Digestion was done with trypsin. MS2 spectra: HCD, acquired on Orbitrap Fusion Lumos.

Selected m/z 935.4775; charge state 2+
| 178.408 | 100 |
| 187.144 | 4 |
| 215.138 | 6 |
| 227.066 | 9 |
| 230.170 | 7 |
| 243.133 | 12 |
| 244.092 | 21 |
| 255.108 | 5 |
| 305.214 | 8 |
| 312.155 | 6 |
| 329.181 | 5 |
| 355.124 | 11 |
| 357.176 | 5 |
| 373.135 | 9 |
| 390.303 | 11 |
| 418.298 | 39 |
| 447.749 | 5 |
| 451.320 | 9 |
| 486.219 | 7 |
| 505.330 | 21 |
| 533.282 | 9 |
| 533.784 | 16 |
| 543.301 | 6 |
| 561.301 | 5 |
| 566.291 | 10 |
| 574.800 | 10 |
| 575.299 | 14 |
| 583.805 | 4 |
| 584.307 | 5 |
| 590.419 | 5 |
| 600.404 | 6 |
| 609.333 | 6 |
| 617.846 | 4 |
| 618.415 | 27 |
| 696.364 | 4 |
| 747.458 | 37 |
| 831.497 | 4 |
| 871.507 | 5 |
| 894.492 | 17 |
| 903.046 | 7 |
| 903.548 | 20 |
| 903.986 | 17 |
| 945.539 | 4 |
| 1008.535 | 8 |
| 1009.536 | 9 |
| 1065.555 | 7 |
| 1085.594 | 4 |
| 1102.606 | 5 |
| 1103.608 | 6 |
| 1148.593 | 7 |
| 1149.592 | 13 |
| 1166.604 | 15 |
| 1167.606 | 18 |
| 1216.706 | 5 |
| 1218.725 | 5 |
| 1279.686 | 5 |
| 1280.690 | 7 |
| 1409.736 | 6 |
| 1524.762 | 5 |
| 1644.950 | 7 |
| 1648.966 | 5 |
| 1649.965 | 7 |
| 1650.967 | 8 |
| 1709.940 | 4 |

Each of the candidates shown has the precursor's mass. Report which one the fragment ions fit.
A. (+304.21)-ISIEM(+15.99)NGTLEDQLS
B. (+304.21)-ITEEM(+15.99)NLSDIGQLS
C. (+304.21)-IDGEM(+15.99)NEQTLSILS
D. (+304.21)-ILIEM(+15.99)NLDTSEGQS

Option A: (+304.21)-ISIEM(+15.99)NGTLEDQLS. How many b and y ions match? 9 for A, 1 for B, 1 for C and 1 for D.

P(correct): 99%
Peak annotations: 305.21 (intact tag) | 329.18 (y3-H2O) | 355.12 (internal-EDQ-H2O) | 357.18 (internal-DQL) | 373.14 (internal-EDQ) | 390.30 (a1) | 418.30 (b1) | 486.22 (internal-LEDQ) | 505.33 (b2) | 590.42 (a3) | 600.40 (b3-H2O) | 618.42 (b3) | 747.46 (b4) | 894.49 (b5) | 1008.54 (b6) | 1009.54 (b6 iso1) | 1065.56 (b7) | 1102.61 (b8-CH4SO) | 1103.61 (b8-CH4SO iso1) | 1148.59 (b8-H2O) | 1166.60 (b8) | 1167.61 (b8 iso1) | 1279.69 (b9) | 1280.69 (b9 iso1)